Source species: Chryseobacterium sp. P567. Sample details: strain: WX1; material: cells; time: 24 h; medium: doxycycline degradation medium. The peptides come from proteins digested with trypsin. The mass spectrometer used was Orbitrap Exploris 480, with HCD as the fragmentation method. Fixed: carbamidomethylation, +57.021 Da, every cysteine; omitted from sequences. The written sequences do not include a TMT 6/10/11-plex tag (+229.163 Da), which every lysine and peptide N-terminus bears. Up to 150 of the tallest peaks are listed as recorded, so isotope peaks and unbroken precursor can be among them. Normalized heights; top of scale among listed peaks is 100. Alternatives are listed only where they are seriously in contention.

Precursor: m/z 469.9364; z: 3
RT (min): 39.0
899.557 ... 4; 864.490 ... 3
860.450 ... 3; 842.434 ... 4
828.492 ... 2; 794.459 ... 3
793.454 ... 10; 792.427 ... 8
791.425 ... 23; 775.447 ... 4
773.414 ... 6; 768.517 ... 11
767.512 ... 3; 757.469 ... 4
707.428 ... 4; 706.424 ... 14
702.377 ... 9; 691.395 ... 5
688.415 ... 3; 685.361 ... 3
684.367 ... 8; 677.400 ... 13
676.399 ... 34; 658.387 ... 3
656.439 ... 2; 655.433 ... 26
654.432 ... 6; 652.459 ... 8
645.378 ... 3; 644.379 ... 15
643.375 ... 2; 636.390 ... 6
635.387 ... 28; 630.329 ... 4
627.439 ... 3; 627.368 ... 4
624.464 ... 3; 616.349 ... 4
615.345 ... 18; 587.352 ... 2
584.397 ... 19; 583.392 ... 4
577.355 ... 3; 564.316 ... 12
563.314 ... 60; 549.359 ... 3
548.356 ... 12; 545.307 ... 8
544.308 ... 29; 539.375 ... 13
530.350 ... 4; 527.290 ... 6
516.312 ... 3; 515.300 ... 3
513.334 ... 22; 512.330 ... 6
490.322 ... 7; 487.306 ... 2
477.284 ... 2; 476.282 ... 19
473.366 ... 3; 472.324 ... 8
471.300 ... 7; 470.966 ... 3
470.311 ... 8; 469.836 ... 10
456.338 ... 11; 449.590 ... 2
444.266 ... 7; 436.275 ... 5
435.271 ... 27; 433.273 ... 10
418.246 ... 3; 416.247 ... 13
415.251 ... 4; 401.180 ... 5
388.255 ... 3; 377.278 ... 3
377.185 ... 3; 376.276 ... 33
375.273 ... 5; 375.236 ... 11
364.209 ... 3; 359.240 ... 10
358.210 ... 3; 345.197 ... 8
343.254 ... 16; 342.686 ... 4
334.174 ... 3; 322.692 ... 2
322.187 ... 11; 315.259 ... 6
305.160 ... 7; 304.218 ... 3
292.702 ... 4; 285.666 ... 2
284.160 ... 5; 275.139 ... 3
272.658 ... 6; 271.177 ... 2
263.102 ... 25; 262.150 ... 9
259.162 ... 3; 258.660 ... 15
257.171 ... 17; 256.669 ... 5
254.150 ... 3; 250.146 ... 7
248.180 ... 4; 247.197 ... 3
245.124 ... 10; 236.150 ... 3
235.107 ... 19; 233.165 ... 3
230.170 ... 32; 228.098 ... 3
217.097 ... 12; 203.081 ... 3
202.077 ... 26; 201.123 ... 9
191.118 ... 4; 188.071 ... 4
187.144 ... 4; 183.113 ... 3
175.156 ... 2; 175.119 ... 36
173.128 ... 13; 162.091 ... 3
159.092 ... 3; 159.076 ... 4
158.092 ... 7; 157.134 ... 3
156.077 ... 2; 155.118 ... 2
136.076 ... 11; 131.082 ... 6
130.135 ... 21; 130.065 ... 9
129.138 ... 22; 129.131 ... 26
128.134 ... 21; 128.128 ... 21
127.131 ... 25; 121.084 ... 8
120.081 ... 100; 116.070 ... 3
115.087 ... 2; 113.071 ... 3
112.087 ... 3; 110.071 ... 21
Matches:
#1 WQASASILFR: secure
Modified residues: only the fixed ones; Precursor mass error: +0.0 ppm; Matched intensity: 40%; Backbone bonds with an ion: 9 of 9; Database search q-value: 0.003; Measured neutral mass: 1406.787 Da; Cleavage: one end was not made by the enzyme; Residues the ladder does not order: none
Matched peaks: 175.119 [y1]; 322.187 [y2]; 435.271 [y3]; 548.356 [y4]; 635.387 [y5]; 706.424 [y6]; 793.454 [y7]; 864.490 [y8]; 416.247 [b1]; 544.308 [b2]; 615.345 [b3]; 702.377 [b4]; 773.414 [b5]; 860.450 [b6]; 158.092 [y1-NH3]; 305.160 [y2-NH3]; 418.246 [y3-NH3]; 688.415 [y6-H2O]; 775.447 [y7-H2O]; 684.367 [b4-H2O]; 842.434 [b6-H2O]; 388.255 [a1]; 516.312 [a2]; 587.352 [a3]; 112.087 [imm(R-NH3)]; 120.081 [imm(F)]; 159.092 [imm(W)]; 230.170 [cleaved tag]; 127.131 [tag reporter]; 128.128 [tag reporter]; 128.134 [tag reporter]; 129.131 [tag reporter]; 129.138 [tag reporter]; 130.135 [tag reporter]; 121.084 [imm(F) iso1]; 436.275 [y3 iso1]; 545.307 [b2 iso1]; 549.359 [y4 iso1]; 616.349 [b3 iso1]; 636.390 [y5 iso1]; 707.428 [y6 iso1]; 794.459 [y7 iso1]